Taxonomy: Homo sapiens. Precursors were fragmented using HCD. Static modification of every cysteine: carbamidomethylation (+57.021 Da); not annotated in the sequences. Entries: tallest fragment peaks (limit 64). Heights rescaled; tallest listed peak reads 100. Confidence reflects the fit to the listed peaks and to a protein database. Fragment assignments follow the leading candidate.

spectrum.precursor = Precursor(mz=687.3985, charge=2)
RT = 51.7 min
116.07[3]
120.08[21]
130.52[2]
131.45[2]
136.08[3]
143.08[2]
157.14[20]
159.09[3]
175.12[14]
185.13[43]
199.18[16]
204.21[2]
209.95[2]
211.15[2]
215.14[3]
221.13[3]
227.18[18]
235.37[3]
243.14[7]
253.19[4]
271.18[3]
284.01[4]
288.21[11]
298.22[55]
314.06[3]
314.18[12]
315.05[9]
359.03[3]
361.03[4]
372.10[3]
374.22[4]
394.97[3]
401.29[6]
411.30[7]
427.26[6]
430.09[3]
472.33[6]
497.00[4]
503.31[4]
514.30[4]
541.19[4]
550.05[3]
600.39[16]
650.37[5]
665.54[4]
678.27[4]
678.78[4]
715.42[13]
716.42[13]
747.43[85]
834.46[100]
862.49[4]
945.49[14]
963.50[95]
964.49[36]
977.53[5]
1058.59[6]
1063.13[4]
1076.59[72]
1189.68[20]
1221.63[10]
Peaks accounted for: 175.12 = y1 +R | 288.21 = y2 +I | 650.37 = y5 +FTN | 747.43 = y6 +P | 374.22 = y6^2 | 834.46 = y7 +S | 963.50 = y8 +E | 1076.59 = y9 +L | 1189.68 = y10 +I | 185.13 = b2 +AL | 298.22 = b3 +I | 411.30 = b4 +L | 271.18 = y2-NH3 | 945.49 = y8-H2O | 157.14 = a2 | 199.18 = LI-CO internal | 215.14 = LE-CO internal | 227.18 = LI internal | 243.14 = LE internal | 120.08 = immonium F
Assignment: ALILESPFTNIR [0.99]
PTMs: none
Monoisotopic mass: 1372.7715 Da
Precursor error: +8.0 ppm
Matched intensity: 72%
Backbone bonds with an ion: 8 of 11
Organism: Homo sapiens
Precursor neutral mass: 1372.782 Da
Residues whose order the peaks leave open: A1-L2, F8-N10